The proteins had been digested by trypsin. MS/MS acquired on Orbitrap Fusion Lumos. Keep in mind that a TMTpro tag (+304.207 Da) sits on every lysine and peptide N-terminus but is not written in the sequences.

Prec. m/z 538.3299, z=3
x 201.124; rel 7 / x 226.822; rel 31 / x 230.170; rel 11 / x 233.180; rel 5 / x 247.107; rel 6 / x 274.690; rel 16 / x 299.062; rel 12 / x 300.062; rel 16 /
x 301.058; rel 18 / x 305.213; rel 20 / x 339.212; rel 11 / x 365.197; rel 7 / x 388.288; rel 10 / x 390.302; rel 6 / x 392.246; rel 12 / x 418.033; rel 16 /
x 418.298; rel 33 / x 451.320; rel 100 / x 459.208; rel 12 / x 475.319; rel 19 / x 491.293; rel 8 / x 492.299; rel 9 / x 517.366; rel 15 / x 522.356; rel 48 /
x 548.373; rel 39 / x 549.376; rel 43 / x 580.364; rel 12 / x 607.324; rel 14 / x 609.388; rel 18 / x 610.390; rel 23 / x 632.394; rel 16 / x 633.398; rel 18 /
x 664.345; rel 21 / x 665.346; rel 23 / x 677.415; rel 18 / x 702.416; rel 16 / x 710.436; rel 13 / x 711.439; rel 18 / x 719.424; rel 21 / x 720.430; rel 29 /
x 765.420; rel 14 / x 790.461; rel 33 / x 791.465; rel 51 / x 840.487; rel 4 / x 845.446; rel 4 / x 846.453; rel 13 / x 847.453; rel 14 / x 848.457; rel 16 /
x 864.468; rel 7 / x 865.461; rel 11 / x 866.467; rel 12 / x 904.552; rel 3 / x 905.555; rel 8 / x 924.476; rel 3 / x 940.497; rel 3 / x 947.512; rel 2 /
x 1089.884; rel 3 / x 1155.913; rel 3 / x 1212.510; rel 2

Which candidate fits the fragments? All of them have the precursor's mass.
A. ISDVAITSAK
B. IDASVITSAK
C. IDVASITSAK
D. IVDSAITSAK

Choose D, IVDSAITSAK. How many b and y ions match? 7 for A, 6 for B, 8 for C and 10 for D.

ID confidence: 0.99
Fragment annotation:
tag ion 305.21
a1 390.30
b1 418.30
y1 451.32
y7^2 491.29
b2 517.37
y2 522.36
y3 609.39
b3 632.39
y4 710.44
b4 719.42
b5 790.46